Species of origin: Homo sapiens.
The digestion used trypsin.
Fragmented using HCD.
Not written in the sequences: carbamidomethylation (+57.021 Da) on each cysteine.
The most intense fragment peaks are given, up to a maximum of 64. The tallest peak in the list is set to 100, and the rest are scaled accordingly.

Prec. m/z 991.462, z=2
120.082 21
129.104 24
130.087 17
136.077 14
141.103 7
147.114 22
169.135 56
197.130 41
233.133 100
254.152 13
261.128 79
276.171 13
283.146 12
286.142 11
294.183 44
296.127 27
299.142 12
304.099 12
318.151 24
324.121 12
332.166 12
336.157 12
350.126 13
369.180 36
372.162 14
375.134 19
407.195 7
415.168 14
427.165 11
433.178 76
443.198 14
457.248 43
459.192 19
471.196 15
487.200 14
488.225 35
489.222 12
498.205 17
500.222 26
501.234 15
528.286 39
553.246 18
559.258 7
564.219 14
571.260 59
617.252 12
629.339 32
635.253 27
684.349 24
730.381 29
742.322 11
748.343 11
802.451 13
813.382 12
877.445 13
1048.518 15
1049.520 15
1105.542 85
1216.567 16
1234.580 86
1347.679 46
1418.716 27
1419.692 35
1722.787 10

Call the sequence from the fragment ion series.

The precursor appears at m/z 991.462 with charge 2+; its neutral mass is 1980.909 Da.

y series, reading in from the C-terminus, initial value water plus a proton (19.018):
y1 147.114: +128.096 = K
y2 294.183: +147.069 = F
y3 457.248: +163.065 = Y
y4 528.286: +71.038 = A
y5 629.339: +101.053 = T
y6 730.381: +101.042 = T
y7 877.445: +147.064 = F
y9 1048.518: +171.073 = a gap, perhaps G + N
y10 1105.542: +57.024 = G
y11 1234.580: +129.038 = E
y12 1347.679: +113.099 = L/I
y13 1418.716: +71.037 = A
Between the last y ion and the whole peptide (MH+): 563.20 = an unread stretch

b fragments, read from the N-terminus, starting with one proton (1.007):
b2 261.128: +260.121 = a gap, perhaps L/I + M(+15.99), or P + Y
b3 318.151: +57.023 = G
b4 433.178: +115.027 = D
b5 564.219: +131.041 = M
b6 635.253: +71.034 = A
b7 748.343: +113.090 = L/I

Combined: [gap 260.121]GDMALEG[gap 171.073]FTTAYFK. These steps give only the mass of each gap. L is written for L/I.

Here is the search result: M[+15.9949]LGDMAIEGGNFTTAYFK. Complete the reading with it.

The gap of 260.121 is M[+15.9949]L, calculated 260.119.
The gap of 171.073 is GN, calculated 171.064.
Peptide mass: 1980.896 Da (calculated).

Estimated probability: 0.99
Explained peaks: imm F (120.082), y1-H2O (129.104), y1-NH3 (130.087), imm Y (136.077), y1 (147.114), b2-CH4SO (197.130), a2 (233.133), b3-CH4SO (254.152), b2 (261.128), y2-H2O (276.171), LGD internal (286.142), y2 (294.183), GDM internal (304.099), b3 (318.151), TAY internal (336.157), b4-CH4SO (369.180), GDMA internal (375.134), b4-H2O (415.168), b4 (433.178), y3 (457.248), b5-CH4SO (500.222), y4 (528.286), b5 (564.219), b6-CH4SO (571.260), b6-H2O (617.252), y5 (629.339), b6 (635.253), y6 (730.381), b7 (748.343), b8-CH4SO (813.382), y7 (877.445), y9 (1048.518), y9 M+1 (1049.520), y10 (1105.542), y11-H2O (1216.567), y11 (1234.580), y12 (1347.679), y13 (1418.716)